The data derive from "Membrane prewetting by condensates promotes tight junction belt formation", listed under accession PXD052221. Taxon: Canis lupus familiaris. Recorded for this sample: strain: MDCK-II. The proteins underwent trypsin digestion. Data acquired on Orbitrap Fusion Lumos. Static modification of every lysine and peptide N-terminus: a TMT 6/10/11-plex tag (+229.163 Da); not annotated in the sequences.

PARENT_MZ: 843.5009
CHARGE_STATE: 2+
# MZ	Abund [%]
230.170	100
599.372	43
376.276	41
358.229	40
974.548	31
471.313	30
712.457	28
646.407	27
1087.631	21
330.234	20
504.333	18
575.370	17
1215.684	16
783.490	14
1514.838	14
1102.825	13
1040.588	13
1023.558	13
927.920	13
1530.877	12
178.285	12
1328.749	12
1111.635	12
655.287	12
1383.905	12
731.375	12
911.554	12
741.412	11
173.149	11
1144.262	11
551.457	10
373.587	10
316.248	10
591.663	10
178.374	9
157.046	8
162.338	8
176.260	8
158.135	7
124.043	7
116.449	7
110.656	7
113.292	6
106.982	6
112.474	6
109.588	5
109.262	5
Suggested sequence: QLQLAQEAAQK (99%)
Chemical formula: C68[13C]8H130N18[15N]2O22; Theoretical neutral mass: 1684.9878 Da; Precursor mass error: -0.3 ppm; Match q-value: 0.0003; Measured neutral mass: 1684.987 Da
Peak identities: 230.170 intact tag | 330.234 a1 | 358.229 b1 | 376.276 y1 | 471.313 b2 | 504.333 y2 | 575.370 y3 | 599.372 b3 | 646.407 y4 | 712.457 b4 | 783.490 b5 | 911.554 b6 | 974.548 y7 | 1023.558 b7-NH3 | 1040.588 b7 | 1087.631 y8 | 1111.635 b8 | 1215.684 y9